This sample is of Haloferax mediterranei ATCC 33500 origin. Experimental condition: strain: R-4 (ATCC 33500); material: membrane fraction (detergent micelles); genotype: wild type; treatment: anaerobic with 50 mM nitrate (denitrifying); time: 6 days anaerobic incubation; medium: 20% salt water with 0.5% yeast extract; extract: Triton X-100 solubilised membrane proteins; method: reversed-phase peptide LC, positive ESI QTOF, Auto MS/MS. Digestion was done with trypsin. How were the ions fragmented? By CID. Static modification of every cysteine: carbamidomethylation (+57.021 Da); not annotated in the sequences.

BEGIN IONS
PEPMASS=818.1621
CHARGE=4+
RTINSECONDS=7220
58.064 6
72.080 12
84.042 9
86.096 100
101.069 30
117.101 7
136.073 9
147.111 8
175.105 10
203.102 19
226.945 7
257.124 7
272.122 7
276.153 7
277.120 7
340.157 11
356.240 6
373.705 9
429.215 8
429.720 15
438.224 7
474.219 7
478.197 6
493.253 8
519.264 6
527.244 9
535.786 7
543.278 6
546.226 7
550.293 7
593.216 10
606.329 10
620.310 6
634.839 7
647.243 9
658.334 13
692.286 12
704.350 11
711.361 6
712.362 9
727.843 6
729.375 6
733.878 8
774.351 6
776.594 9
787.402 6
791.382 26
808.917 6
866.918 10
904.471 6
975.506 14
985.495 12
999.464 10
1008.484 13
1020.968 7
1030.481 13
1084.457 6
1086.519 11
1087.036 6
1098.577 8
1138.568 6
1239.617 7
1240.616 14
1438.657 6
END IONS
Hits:
1. TTAAEALAQQLIGAADYDVQTYAISQK(carb)EEK (good)
Theoretical neutral mass: 3268.6099 Da
Explained intensity: 56%
Bonds covered: 15 of 29
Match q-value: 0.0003
Organism: Haloferax mediterranei
Neutral mass: 3268.619 Da
Residues whose order the peaks leave open: A3-E5, A6-L7, I12-D18, V19-Q20, Q26-E28
Peak identities: imm V at 72.080; imm L/I at 86.096; imm Q at 101.069; imm Y at 136.073; y1 at 147.111; a2 at 175.105; b2 at 203.102; internal-QQ at 257.124; internal-AAE at 272.122; y2 at 276.153; b5 at 474.219; b6-H2O at 527.244; y10(2+) at 620.310; b7 at 658.334; y5 at 704.350; b8-H2O at 711.361; b8 at 729.375; y12(2+) at 733.878; y6-NH3 at 774.351; y6 at 791.382; y7 at 904.471; y8 at 975.506; b10 at 985.495; y18-H2O(2+) at 1020.968; y19(2+) at 1086.519; b11 at 1098.577; y9 at 1138.568; y10 at 1239.617